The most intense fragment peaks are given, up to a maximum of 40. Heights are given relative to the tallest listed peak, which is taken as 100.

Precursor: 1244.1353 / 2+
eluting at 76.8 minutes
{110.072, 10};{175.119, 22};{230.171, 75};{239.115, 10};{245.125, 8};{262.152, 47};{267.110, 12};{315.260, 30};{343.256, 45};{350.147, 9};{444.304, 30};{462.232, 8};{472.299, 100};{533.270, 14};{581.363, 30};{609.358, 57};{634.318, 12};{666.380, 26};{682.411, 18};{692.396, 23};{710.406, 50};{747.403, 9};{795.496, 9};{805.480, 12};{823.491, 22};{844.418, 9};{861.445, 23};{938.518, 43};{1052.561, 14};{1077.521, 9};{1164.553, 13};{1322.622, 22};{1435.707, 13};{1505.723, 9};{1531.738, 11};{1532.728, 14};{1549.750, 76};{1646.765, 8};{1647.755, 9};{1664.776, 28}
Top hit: [TMT6plex]-LEHTIN[Deamidated]NLGTSSENLTAAESR
ID confidence: secure, 99%
PTMs: a TMT 6/10/11-plex tag on the N-terminus and deamidation on N6; Theoretical neutral mass: 2486.2452 Da; Share of listed intensity explained: 96%; Cleavages seen: 17 of 20; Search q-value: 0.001; Taxon: Desulfitobacterium hafniense; Residues whose order the peaks leave open: G9-T10, S12-E13, A18-E19
Interpreted peaks:
mz,ion
472.299,b2
1549.750,y15
230.171,intact tag
609.358,b3
710.406,b4
262.152,y2
343.256,b1
938.518,b6
581.363,a3
444.304,a2
315.260,a1
1664.776,y16
861.445,y8
692.396,b4-18
823.491,b5
175.119,y1
1322.622,y13
682.411,a4
1532.728,y15-17
1052.561,b7
533.270,y5
1435.707,y14
1164.553,y11
267.110,int. EH
805.480,b5-18
634.318,y6
1531.738,y15-18
110.072,H immonium
239.115,int. HT
747.403,y7
1077.521,y10
844.418,y8-17
795.496,a5
1647.755,y16-17
462.232,y4
245.125,y2-17
1646.765,y16-18

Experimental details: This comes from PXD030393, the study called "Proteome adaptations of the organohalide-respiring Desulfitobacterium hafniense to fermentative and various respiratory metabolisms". The biological material was derived from Desulfitobacterium hafniense DCB-2. Sample conditions: strain: DCB-2; material: cells; extract: OFF-Gel peptide fraction; fraction: 01. The proteins were cleaved with trypsin. Acquisition details: instrument Orbitrap Fusion Lumos, fragmentation HCD.